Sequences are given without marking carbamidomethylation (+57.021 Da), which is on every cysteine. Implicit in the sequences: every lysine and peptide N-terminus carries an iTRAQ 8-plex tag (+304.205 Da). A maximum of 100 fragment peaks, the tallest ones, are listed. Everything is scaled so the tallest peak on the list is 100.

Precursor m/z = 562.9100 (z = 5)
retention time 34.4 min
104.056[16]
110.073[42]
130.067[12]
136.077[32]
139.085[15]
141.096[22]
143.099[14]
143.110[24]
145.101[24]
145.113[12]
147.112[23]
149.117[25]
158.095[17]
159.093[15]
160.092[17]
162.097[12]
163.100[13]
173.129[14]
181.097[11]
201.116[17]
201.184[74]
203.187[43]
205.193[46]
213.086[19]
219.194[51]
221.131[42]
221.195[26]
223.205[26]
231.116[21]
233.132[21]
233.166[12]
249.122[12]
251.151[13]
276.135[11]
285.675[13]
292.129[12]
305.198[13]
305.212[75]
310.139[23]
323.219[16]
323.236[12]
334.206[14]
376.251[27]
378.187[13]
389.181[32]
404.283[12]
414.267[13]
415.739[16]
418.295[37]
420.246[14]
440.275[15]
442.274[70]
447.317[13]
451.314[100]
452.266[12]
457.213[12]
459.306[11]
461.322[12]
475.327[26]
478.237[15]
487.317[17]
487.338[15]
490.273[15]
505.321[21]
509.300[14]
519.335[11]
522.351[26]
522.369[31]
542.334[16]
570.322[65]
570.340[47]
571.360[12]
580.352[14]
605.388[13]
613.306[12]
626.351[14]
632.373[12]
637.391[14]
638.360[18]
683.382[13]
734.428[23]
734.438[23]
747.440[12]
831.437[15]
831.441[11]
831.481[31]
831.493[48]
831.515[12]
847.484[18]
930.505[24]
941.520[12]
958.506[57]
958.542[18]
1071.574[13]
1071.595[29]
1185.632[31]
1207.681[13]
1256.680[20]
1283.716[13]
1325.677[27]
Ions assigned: 451.314 [y1]; 522.351 [y2]; 637.391 [y3]; 734.438 [y4]; 831.493 [y5]; 1207.681 [y8]; 442.274 [b1]; 570.322 [b2]; 958.506 [b5]; 1071.595 [b6]; 1185.632 [b7]; 1256.680 [b8]; 505.321 [y2-NH3]; 941.520 [y6-H2O]; 1325.677 [b9-H2O]; 542.334 [a2]; 310.139 [PPD internal]; 389.181 [QPY internal]; 110.073 [immonium H]; 136.077 [immonium Y]; 305.212 [intact tag]
Putative peptide: HQPYQLNASLFTFQPPDAK, 99%
Mods: only the fixed ones | Theoretical neutral mass: 2809.5013 Da | Precursor mass error: +4.4 ppm | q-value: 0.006 | Observed mass: 2809.514 Da | Order not shown by the fragments: P3-Q5, S9-F11, T12-Q14

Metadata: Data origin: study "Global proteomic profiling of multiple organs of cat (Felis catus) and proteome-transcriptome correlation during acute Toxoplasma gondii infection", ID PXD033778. Origin (species): Felis catus. Conditions of this sample: time: 7 days post-infection. Protein cleavage by trypsin. MS instrument: TripleTOF 5600.